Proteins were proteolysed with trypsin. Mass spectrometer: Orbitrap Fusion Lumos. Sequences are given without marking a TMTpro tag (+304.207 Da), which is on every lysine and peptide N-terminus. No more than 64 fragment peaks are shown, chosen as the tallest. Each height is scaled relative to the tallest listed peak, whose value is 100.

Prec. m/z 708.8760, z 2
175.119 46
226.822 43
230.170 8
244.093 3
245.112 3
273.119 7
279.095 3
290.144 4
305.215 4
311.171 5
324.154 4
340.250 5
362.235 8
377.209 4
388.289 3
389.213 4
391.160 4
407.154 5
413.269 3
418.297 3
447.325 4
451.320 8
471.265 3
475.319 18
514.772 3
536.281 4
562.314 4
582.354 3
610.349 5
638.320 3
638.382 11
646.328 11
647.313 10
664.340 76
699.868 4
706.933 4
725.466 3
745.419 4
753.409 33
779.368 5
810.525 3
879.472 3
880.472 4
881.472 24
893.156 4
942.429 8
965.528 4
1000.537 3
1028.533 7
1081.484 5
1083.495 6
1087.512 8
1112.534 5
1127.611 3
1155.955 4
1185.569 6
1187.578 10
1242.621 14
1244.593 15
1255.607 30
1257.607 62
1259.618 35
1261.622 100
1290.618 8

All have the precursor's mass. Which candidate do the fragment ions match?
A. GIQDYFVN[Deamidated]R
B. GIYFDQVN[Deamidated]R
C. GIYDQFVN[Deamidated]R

The answer is C. How many b and y ions match? 11 for A, 11 for B and 15 for C.

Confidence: 99%
Marked peaks: [(175.119, "y1"), (290.144, "y2"), (389.213, "y3"), (536.281, "y4"), (664.340, "y5"), (779.368, "y6"), (942.429, "y7"), (362.235, "b1"), (475.319, "b2"), (638.382, "b3"), (753.409, "b4"), (881.472, "b5"), (1028.533, "b6"), (1127.611, "b7"), (1242.621, "b8"), (273.119, "y2-NH3"), (647.313, "y5-NH3"), (447.325, "a2"), (1000.537, "a6"), (699.868, "p-H2O 2+"), (391.160, "DQF internal"), (407.154, "YDQ internal"), (305.215, "cleaved tag")]